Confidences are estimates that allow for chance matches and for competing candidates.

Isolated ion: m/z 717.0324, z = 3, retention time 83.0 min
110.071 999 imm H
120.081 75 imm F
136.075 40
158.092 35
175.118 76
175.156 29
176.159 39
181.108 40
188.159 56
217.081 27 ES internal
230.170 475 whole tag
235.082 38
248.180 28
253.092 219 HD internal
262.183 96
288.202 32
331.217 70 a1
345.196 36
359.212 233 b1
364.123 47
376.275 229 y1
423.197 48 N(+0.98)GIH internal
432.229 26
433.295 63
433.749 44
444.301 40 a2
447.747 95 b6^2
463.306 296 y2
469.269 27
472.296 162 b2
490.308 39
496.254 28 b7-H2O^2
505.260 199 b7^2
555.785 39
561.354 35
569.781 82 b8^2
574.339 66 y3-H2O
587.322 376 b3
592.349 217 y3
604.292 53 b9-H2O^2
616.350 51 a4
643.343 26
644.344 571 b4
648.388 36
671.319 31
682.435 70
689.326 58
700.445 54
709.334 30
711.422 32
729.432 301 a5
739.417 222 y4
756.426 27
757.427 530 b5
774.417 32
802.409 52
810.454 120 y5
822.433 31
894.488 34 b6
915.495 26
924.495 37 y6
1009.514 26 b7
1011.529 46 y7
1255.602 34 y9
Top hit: (+229.16)-EIN(+0.98)GIHDESNAFESK(+229.16) [0.99]
Calculated monoisotopic mass: 2148.0741 Da | Matched intensity: 81% | Bonds covered: 14 of 14 | Source protein: LIM domain only protein 7 (LMO7, Q8WWI1) | Location: 1169-1183 | Neutral mass: 2148.075 Da

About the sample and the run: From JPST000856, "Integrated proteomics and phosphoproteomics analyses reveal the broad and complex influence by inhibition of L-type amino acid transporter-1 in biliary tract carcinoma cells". Taxon: Homo sapiens. The sample: strain: KKU-213; material: biliary tract cancer cells; extract: whole proteome. Protein digestion was performed with trypsin. Spectra were acquired on Q Exactive.